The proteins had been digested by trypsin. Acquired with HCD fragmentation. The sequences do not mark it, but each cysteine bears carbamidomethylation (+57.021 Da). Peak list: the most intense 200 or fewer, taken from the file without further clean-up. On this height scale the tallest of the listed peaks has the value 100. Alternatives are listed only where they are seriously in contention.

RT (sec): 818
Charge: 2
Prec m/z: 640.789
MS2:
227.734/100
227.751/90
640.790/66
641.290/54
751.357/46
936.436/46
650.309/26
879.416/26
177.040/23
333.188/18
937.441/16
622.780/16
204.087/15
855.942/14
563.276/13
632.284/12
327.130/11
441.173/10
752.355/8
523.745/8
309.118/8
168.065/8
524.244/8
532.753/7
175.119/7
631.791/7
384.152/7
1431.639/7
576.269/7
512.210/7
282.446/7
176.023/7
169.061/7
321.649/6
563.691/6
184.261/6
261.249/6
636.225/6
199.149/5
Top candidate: ESQGGATSTEGTR (confidence 0.99)
PTMs: none | Molecular formula: C48H81N17O24 | Calculated monoisotopic mass: 1279.5640 Da | Explained intensity: 53% | Neutral mass: 1279.563 Da | Order taken from the database: G5-A6, T9-E10, G11-T12
Assignments: y1 +R at 175.119 | y3 +GT at 333.188 | y5 +TE at 563.276 | y6 +S at 650.309 | y7 +T at 751.357 | y9 +GA at 879.416 | y10 +G at 936.436 | y11 2+ +Q at 532.753 | y12 2+ +S at 576.269 | y11-H2O 2+ at 523.745 | b3-H2O at 327.130 | b4-H2O at 384.152 | b5-H2O at 441.173 | b6-H2O at 512.210 | precursor-H2O 2+ at 631.791 | precursor 2+ at 640.790 | y11-H2O 2+ isotope at 524.244 | precursor 2+ isotope at 641.290 | y7 isotope at 752.355 | y10 isotope at 937.441